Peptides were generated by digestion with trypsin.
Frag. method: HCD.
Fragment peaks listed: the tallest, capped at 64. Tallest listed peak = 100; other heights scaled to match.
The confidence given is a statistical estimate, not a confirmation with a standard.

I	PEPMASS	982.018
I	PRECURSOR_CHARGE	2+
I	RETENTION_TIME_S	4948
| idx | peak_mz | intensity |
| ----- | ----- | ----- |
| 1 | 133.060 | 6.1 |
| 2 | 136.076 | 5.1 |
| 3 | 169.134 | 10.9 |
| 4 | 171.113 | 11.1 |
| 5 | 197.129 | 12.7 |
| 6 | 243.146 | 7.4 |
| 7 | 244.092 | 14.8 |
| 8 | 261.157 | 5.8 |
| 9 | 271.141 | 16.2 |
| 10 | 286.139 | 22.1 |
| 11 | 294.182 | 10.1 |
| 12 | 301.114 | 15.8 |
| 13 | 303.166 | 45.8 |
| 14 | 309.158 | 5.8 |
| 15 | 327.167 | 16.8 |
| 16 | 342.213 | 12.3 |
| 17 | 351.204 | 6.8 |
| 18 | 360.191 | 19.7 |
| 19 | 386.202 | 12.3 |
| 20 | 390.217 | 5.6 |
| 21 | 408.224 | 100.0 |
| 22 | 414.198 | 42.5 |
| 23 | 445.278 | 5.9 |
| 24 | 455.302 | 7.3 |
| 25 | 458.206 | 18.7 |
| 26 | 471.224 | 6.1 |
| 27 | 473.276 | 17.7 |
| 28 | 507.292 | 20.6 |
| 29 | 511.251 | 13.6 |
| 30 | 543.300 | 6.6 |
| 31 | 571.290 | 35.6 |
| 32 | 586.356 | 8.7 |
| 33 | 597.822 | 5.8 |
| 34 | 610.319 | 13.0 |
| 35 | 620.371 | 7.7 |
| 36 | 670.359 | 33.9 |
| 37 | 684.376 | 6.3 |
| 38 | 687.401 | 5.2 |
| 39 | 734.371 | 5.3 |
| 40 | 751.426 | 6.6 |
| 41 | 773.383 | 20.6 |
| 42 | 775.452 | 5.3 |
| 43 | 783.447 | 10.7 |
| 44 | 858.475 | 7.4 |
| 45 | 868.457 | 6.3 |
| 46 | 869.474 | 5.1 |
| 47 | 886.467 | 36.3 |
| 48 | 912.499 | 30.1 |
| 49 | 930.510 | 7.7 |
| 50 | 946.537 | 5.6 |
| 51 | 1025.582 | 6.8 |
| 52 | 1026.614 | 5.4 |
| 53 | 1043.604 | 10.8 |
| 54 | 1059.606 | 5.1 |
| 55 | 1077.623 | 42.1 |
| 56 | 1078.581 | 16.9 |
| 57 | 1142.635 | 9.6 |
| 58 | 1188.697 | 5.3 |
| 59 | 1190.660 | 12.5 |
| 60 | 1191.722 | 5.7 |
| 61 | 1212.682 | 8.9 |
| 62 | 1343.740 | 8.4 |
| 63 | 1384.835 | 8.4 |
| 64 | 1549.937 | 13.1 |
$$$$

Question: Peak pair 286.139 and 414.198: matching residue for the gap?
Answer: The residue mass of glutamine (Q) is 128.059, which matches the gap of 128.059.

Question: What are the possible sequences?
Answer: LGDQPVYLPTQMLVK[GG]F
Posterior probability: 0.99
Competing matches: none found

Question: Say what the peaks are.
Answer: 136.076 (imm(Y)) | 171.113 (b2) | 286.139 (b3) | 301.114 (internal-GDQ) | 309.158 (internal-PTQ-H2O) | 327.167 (internal-PTQ) | 360.191 (internal-PVY) | 386.202 (a4) | 390.217 (y2-H2O) | 408.224 (y2) | 414.198 (b4) | 455.302 (internal-LVK[GG]) | 458.206 (internal-PTQM) | 473.276 (internal-PVYL) | 507.292 (y3) | 511.251 (b5) | 571.290 (internal-PTQML) | 610.319 (b6) | 620.371 (y4) | 670.359 (internal-PTQMLV) | 773.383 (b7) | 858.475 (a8) | 868.457 (b8-H2O) | 869.474 (b8-H2O M+1) | 886.467 (b8) | 1190.660 (y9)